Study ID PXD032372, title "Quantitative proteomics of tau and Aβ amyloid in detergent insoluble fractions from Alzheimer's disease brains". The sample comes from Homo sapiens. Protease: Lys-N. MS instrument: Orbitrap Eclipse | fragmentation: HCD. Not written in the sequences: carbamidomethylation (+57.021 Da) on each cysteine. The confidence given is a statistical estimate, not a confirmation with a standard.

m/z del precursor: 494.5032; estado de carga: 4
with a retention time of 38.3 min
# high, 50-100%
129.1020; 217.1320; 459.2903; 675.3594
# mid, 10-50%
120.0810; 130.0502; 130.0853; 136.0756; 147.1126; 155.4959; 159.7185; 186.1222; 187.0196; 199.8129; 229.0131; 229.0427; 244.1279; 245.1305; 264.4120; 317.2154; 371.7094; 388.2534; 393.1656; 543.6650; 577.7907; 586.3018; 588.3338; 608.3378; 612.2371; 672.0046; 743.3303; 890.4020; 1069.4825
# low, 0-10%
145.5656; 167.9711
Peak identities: y1-H2O+ (129.10) | y7+ (675.36) | y5+ (459.29) | b11++ (586.30) | y4+ (388.25) | y6+ (588.33) | b7++ (371.71) | b11-NH3++ (577.79) | y1-NH3+ (130.09) | y3+ (317.22) | y1+ (147.11)
First choice: KEGGKELLSNDESEAAGLK
Reliability: 90%
Chemical formula: C82H139N23O33
Calculated mass: 1973.9906 Da
Precursor error: -3.5 ppm
Matched intensity: 47%
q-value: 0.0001
Protein's organism: Homo sapiens
Observed mass: 1973.984 Da